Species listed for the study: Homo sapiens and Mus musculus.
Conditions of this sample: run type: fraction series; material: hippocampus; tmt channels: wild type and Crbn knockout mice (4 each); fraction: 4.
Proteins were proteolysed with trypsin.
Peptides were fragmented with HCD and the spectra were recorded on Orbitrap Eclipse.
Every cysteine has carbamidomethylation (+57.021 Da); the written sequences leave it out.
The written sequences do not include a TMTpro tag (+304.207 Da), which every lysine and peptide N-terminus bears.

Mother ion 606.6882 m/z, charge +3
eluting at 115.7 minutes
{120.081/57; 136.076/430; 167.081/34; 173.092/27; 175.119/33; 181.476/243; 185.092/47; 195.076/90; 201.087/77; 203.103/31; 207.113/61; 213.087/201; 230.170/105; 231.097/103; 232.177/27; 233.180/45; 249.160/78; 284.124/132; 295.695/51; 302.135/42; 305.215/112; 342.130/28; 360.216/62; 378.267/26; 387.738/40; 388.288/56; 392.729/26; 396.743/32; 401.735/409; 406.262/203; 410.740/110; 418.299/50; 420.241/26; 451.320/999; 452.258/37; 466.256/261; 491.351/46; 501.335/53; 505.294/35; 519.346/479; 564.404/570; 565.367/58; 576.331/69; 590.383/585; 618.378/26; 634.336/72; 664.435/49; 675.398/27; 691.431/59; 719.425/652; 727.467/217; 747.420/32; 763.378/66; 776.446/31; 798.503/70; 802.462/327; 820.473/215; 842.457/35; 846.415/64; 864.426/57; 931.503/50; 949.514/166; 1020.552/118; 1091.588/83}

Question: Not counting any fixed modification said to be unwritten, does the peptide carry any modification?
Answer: None to report.

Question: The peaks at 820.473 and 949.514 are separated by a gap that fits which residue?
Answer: The residue mass of glutamate (E) is 129.043, which matches the gap of 129.041.

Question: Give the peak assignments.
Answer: 136.076 (imm Y), 173.092 (internal AE-CO), 201.087 (internal AE), 203.103 (internal ET-CO), 213.087 (internal ET-H2O), 231.097 (internal ET), 284.124 (internal AET-H2O), 302.135 (internal AET), 305.215 (cleaved tag), 378.267 (a1), 406.262 (b1), 451.320 (y1), 491.351 (a2), 501.335 (b2-H2O), 519.346 (b2), 564.404 (y2), 590.383 (b3), 691.431 (a4), 719.425 (b4), 727.467 (y3), 798.503 (y4), 802.462 (b5-H2O), 820.473 (b5), 931.503 (b6-H2O), 949.514 (b6), 1020.552 (b7), 1091.588 (b8)

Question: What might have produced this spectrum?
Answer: TIAETEAAYLK - 99%

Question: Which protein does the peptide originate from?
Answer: Microtubule nucleation factor SSNA1 (SSNA1, O43805, Homo sapiens), residues 74 to 84 (other genes whose proteins hold it: 1).

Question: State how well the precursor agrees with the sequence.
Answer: By calculation the m/z is 606.6883, which means an error of -0.2 ppm.

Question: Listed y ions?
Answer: y1, y2, y3 and y4.